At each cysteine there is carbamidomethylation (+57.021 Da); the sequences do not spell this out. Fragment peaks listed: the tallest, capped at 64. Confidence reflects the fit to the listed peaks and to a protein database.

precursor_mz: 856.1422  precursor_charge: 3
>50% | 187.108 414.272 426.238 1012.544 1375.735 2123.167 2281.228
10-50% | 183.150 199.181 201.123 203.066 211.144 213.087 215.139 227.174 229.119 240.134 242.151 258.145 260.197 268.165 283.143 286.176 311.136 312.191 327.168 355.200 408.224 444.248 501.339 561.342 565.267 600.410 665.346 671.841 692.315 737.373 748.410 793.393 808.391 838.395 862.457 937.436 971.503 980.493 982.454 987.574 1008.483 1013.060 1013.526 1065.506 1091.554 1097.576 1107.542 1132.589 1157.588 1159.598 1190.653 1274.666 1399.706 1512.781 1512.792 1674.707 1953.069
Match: SVVSAVAVDLLHTDTASNSVVLQLK
Certainty: fairly high
Calculated monoisotopic mass: 2565.4014 Da
Bond coverage: 11 of 24
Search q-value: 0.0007
Protein: Si:dkey-5n18.1 (c1ql1, A0A0A0MPI6)
Protein positions: 153-177
Neutral mass: 2565.405 Da
Order taken from the database: S1-V2, S4-A5, V8-L11, T13-A16, S17-V20, L22-Q23, L24-K25
Fragment ions:
y2: 260.197
y4: 501.339
y5: 600.410
y9: 987.574
y13: 1375.735
y14: 1512.792
y18: 1953.069
y19(2+): 1012.544
y20: 2123.167
y22: 2281.228
y23(2+): 1190.653
b2: 187.108
b3: 286.176
b5: 444.248
y22-NH3(2+): 1132.589
b3-H2O: 268.165
b4-H2O: 355.200
b5-H2O: 426.238
internal LL-CO: 199.181
internal DL-CO: 201.123
internal LL: 227.174
internal DL: 229.119
internal VSA-H2O: 240.134
internal LQ: 242.151
internal VSA: 258.145

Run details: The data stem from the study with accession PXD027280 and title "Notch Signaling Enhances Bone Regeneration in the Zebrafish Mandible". Derived from Danio rerio. Recorded for this sample: material: regenerating mandible tissue. The protease used was trypsin. Spectra were acquired on Q Exactive HF. Fragment peaks have been charge-reduced to 1+ wherever their charge could be determined.